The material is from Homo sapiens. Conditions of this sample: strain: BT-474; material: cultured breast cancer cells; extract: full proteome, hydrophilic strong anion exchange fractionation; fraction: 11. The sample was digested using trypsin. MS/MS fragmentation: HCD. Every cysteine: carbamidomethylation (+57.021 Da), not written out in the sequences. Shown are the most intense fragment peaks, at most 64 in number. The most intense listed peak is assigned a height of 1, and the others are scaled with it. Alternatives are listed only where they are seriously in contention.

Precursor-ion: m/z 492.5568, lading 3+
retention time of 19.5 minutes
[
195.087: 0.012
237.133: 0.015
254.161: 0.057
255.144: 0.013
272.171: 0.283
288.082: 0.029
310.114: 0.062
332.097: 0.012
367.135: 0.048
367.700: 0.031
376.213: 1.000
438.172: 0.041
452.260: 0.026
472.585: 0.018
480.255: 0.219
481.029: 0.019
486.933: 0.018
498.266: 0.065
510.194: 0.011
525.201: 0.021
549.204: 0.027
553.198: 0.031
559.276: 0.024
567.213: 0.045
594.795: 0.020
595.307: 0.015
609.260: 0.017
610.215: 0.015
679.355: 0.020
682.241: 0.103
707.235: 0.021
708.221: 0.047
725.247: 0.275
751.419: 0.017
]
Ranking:
1. [+43.0058]-DEAGHGDPRPEPR (prob. 0.99)
Elemental formula: C59H90N22O23
Monoisotopic mass: 1474.6549 Da
Share of listed intensity explained: 84%
Order not fixed by the main ion series: D1-E2, G4-H5, P8-R9, P10-E11, P12-R13
Peak assignments: int. GH 195.09, y2-H2O 254.16, y2-NH3 255.14, y2 272.17, b2 288.08, int. HGD 310.11, int. GHGD 367.14, y6-NH3++ 367.70, y6++ 376.21, y4-H2O 480.26, y4 498.27, a5 525.20, b5 553.20, y10++ 559.28, y11++ 594.80, b6 610.22, b7-H2O 707.24, b7 725.25, y6 751.42